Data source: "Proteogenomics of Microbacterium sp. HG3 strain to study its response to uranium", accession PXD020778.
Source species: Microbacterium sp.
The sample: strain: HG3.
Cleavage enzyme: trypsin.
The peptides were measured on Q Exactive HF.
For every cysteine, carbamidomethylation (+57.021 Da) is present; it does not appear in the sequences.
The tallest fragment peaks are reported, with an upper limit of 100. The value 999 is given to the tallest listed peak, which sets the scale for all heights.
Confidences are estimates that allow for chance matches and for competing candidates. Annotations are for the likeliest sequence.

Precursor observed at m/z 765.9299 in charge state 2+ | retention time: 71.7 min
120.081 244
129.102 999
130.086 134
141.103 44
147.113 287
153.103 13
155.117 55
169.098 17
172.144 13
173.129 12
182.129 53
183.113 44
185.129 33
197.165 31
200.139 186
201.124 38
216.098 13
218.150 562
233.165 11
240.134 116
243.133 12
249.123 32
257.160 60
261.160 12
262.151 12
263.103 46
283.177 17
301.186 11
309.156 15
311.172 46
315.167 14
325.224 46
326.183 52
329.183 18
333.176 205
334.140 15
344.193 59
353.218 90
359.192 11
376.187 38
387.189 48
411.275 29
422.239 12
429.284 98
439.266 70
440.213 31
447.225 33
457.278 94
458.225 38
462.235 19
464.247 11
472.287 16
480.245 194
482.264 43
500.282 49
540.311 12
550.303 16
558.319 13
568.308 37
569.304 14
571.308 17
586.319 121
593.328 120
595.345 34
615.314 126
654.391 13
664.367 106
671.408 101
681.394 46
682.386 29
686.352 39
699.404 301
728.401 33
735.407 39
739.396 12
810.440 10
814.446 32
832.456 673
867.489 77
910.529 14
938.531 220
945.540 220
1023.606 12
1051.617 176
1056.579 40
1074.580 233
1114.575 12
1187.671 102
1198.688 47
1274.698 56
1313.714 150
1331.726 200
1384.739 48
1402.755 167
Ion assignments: 129.102 = y1-H2O, 832.456 = y8, 218.150 = y2, 699.404 = b7, 147.113 = y1, 120.081 = F immonium, 1074.580 = y10, 938.531 = b10, 945.540 = y9, 333.176 = y3, 1331.726 = y13, 480.245 = y4, 200.139 = b2, 1051.617 = b11, 1402.755 = y14, 1313.714 = b13, 130.086 = y1-NH3, 615.314 = int(PAALFD), 586.319 = b6, 593.328 = y5, 240.134 = b3-NH3, 664.367 = y6, 1187.671 = y11, 671.408 = a7, 429.284 = a5, 457.278 = b5, 353.218 = int(LPAA), 867.489 = b9, 439.266 = b5-H2O, 257.160 = b3, 344.193 = b4, 1274.698 = y12, 182.129 = b2-H2O, 326.183 = b4-H2O, 1384.739 = b14, 387.189 = int(GSIE), 1198.688 = b12, 263.103 = int(FD), 681.394 = b7-H2O, 183.113 = b2-NH3, 141.103 = int(PA-CO), 1056.579 = y10-H2O, 735.407 = y7, 201.124 = y2-NH3, 376.187 = int(LFD), 568.308 = b6-H2O, 447.225 = int(ALFD), 185.129 = int(AL), 814.446 = y8-H2O, 462.235 = y4-H2O, 329.183 = int(AGSI), 169.098 = int(PA), 334.140 = int(FDA), 315.167 = y3-H2O, 216.098 = int(AGS), 172.144 = a2, 243.133 = int(IE), 261.160 = int(LF), 233.165 = int(LF-CO)
Rank 1: KAGSIELPAALFDAK
How sure: 99%
Modified residues: none; Monoisotopic mass: 1529.8453 Da; Error: -0.1 ppm; Explained intensity: 90%; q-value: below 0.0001; Source protein: Large ribosomal subunit protein uL4 (rplD, A0A4Y4B138); Order not fixed by the main ion series: none